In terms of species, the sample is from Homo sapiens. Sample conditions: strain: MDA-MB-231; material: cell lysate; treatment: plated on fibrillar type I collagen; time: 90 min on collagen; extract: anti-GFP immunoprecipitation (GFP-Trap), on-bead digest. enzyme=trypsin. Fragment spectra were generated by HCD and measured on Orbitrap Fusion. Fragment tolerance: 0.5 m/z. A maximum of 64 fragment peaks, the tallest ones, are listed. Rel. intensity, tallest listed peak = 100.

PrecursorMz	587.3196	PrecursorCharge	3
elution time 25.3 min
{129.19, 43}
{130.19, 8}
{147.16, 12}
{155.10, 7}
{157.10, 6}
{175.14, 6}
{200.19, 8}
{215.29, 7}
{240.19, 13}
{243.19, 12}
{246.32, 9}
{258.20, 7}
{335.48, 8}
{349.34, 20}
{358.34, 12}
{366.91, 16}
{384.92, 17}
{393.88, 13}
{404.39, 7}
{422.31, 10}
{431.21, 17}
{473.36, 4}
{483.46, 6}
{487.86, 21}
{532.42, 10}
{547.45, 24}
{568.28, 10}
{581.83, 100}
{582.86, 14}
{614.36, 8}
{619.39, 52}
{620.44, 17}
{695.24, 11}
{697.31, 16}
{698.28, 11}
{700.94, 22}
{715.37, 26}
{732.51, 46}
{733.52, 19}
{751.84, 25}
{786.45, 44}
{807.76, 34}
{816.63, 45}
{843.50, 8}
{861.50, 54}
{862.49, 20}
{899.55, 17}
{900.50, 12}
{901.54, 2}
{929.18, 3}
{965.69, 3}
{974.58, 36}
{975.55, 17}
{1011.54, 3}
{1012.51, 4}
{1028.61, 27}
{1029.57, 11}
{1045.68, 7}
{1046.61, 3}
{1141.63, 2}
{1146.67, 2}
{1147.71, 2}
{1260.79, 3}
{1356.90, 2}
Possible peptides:
1. KELENTALELSQKEK (firm, 99%)
Mods: none
Monoisotopic mass: 1758.9363 Da
Precursor mass error: +0.4 ppm
Matched intensity: 73%
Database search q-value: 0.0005
Organism: Homo sapiens
Precursor neutral mass: 1758.937 Da
Order not shown by the fragments: K13-E14
Assignments: 129.19 = y1-H2O | 147.16 = y1 | 240.19 = b2-H2O | 349.34 = y9+++ or b6-H2O++ | 358.34 = b6++ | 366.91 = y6++ | 384.92 = b7-H2O++ | 393.88 = b7++ | 404.39 = y3 | 422.31 = y7-H2O++ | 431.21 = y7++ | 487.86 = y8++ | 532.42 = y4 | 614.36 = b5 | 619.39 = y5 | 620.44 = y5 iso1 | 695.24 = y12++ | 697.31 = b6-H2O | 715.37 = b6 | 732.51 = y6 | 733.52 = y6 iso1 | 751.84 = y13++ | 786.45 = b7 | 807.76 = b14++ | 816.63 = y14++ | 843.50 = y7-H2O | 861.50 = y7 | 862.49 = y7 iso1 | 899.55 = b8 | 900.50 = b8 iso1 | 974.58 = y8 | 975.55 = y8 iso1 | 1011.54 = b9-NH3 | 1028.61 = b9 | 1029.57 = b9 iso1 | 1045.68 = y9 | 1046.61 = y9 iso1 | 1141.63 = b10 | 1146.67 = y10 | 1147.71 = y10 iso1 | 1260.79 = y11 | 1356.90 = b12